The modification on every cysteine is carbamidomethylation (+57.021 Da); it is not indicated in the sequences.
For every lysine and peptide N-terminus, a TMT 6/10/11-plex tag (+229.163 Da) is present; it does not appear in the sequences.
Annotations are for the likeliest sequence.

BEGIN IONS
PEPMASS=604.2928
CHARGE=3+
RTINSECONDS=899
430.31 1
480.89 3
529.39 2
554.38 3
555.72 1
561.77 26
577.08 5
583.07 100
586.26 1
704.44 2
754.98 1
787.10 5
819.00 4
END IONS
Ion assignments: {"480.89": "b7++", "819.00": "b13++"}
ID: REGTGTEM(ox)PM(ox)IGDR [toss-up, 60%]

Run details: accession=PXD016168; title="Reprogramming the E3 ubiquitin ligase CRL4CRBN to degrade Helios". The sample comes from Homo sapiens. Protein digestion was performed with trypsin. Mass spectrometer: Orbitrap Fusion Lumos. Fragmentation method: CID. Fragments were measured at unit resolution, so match them within 0.5 m/z.